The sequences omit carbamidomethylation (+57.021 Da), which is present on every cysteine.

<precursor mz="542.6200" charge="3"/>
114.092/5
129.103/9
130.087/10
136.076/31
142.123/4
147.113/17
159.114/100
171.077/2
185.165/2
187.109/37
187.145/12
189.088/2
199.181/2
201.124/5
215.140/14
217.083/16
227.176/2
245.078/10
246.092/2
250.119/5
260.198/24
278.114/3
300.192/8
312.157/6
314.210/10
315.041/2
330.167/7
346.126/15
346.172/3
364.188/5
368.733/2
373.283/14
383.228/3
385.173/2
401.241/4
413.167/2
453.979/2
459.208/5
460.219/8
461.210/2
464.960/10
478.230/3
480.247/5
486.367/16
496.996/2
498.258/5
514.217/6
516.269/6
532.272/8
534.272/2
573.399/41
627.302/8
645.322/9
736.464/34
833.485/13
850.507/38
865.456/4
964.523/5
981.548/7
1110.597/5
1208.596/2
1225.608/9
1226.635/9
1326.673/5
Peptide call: SVITDEMNYSLILK (confidence 0.99)
PTMs: none
Backbone bonds with an ion: 12 of 13
Protein: Glutamate--cysteine ligase catalytic subunit (GCLC, P48506)
Order taken from the database: S1-V2
Matched peaks:
114.092/5 "n/a"
129.103/9 "y1-H2O"
130.087/10 "y1-NH3"
136.076/31 "imm. Y"
142.123/4 "n/a"
147.113/17 "y1"
159.114/100 "a2"
171.077/2 "n/a"
185.165/2 "n/a"
187.109/37 "b2"
187.145/12 "y3++"
189.088/2 "int. TD-CO"
199.181/2 "int. LI-CO"
201.124/5 "int. SL"
215.140/14 "int. IT"
217.083/16 "int. TD"
227.176/2 "int. LI"
245.078/10 "int. DE"
246.092/2 "int. MN"
250.119/5 "int. NY-CO"
260.198/24 "y2"
278.114/3 "int. NY"
300.192/8 "b3"
312.157/6 "int. ITD-H2O"
314.210/10 "int. VIT"
315.041/2 "n/a"
330.167/7 "int. ITD"
346.126/15 "int. TDE"
346.172/3 "n/a"
364.188/5 "int. YSL"
368.733/2 "y6++"
373.283/14 "y3"
383.228/3 "b4-H2O"
385.173/2 "n/a"
401.241/4 "b4"
413.167/2 "n/a"
453.979/2 "n/a"
459.208/5 "int. ITDE"
460.219/8 "n/a"
461.210/2 "n/a"
464.960/10 "n/a"
478.230/3 "int. NYSL"
480.247/5 "n/a"
486.367/16 "y4"
496.996/2 "n/a"
498.258/5 "b5-H2O"
514.217/6 "n/a"
516.269/6 "b5"
532.272/8 "n/a"
534.272/2 "n/a"
573.399/41 "y5"
627.302/8 "b6-H2O"
645.322/9 "n/a"
736.464/34 "y6"
833.485/13 "y7-NH3"
850.507/38 "y7"
865.456/4 "n/a"
964.523/5 "y8-NH3"
981.548/7 "y8"
1110.597/5 "y9"
1208.596/2 "y10-NH3"
1225.608/9 "y10"
1226.635/9 "n/a"
1326.673/5 "y11"

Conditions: The material is from Homo sapiens. MS2 fragmentation method: HCD.